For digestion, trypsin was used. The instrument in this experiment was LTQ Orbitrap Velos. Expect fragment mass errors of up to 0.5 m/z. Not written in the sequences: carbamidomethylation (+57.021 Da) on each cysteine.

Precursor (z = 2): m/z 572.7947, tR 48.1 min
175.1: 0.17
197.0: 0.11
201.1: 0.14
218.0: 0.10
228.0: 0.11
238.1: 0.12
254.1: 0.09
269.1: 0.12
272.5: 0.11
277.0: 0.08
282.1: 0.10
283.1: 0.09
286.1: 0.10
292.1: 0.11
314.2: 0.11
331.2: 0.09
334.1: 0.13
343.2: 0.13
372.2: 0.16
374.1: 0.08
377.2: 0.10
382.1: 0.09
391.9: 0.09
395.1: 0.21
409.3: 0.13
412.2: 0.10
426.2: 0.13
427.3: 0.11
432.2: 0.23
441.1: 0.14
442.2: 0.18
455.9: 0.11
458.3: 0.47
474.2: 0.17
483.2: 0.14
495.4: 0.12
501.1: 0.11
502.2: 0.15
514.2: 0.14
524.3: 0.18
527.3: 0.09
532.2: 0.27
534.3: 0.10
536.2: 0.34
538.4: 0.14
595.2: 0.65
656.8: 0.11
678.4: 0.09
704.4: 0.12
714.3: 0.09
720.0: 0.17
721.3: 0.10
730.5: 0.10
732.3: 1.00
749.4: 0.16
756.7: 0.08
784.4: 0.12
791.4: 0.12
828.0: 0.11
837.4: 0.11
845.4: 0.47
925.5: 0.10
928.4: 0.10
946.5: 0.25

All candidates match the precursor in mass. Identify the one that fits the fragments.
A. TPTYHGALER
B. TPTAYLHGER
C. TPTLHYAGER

C
Per candidate, the matched b and y ions number 4 for A, 6 for B and 8 for C.

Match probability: 99%
Fragment annotation:
175.1 y1
282.1 b3-H2O
286.1 y2-H2O
395.1 b4-H2O
432.2 y4
595.2 y5
714.3 y6-H2O
732.3 y6
784.4 b7
845.4 y7
928.4 y8-H2O
946.5 y8